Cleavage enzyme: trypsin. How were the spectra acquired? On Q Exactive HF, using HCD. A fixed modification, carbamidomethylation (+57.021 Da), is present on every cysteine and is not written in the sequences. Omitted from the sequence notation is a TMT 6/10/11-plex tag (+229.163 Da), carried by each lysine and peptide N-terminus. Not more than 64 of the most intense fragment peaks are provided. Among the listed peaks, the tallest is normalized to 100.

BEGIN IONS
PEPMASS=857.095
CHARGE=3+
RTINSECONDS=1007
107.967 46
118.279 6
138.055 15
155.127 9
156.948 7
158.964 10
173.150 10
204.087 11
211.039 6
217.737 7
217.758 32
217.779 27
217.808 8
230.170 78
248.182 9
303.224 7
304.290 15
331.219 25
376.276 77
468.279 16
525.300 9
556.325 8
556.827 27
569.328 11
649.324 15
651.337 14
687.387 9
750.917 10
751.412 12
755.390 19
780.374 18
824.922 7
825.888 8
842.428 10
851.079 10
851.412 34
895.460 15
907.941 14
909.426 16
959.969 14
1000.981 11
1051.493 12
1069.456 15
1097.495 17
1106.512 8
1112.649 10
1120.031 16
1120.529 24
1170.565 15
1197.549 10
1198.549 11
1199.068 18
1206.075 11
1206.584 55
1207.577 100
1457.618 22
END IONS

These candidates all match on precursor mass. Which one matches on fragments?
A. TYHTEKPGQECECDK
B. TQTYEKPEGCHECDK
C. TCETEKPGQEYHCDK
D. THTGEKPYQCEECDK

Best fit: D
Ion matches (b and y): 10 for A, 8 for B, 6 for C and 20 for D.

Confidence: 99%
What each peak is: 230.170 tag ion | 303.224 a1 | 331.219 b1 | 376.276 y1 | 468.279 b2 | 556.827 b6++ | 569.328 b3 | 651.337 y3 | 750.917 b9++ | 751.412 b9++ isotope | 755.390 b5 | 780.374 y4 | 851.079 precursor-H2O+++ | 851.412 precursor-NH3+++ | 895.460 b11++ | 907.941 y10++ | 909.426 y5 | 959.969 b12++ | 1000.981 y12++ | 1051.493 y13++ | 1069.456 y6 | 1097.495 b14++ | 1112.649 b6 | 1120.031 y14++ | 1120.529 y14++ isotope | 1457.618 y9